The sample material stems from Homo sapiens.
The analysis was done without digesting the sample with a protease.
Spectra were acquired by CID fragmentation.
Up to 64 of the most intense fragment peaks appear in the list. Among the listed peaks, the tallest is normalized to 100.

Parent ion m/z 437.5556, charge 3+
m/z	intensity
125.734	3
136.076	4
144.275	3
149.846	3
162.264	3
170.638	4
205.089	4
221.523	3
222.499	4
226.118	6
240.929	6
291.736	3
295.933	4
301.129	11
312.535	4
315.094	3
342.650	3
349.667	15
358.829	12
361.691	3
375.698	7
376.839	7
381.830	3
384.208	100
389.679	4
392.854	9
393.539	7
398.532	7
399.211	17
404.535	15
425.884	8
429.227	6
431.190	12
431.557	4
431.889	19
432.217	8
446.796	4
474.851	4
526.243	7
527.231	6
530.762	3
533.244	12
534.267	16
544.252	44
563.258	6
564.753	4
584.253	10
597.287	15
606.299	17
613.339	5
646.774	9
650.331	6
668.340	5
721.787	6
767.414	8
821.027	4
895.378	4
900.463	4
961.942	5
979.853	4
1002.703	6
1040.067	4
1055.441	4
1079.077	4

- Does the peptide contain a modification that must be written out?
  None.

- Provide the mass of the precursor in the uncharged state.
  Multiplying (m/z − 1.00728) by 3 gives a neutral mass of 1309.645 Da.

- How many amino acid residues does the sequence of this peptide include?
  Residue count: 11.

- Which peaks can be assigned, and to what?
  {"384.208": "y7++", "544.252": "b4", "431.889": "p-NH3+++", "399.211": "y10+++", "534.267": "y9++", "349.667": "b6++", "597.287": "b10++", "431.190": "b7++", "533.244": "b9++", "301.129": "int(YH)", "767.414": "y7", "526.243": "b4-H2O", "375.698": "y7-NH3++", "527.231": "b4-NH3", "429.227": "int(KYH)", "650.331": "int(PGYFGK)", "226.118": "b2-H2O", "613.339": "y5", "136.076": "immonium Y", "431.557": "p-H2O+++"}

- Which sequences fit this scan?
  1. DKYHPGYFGKV - 99%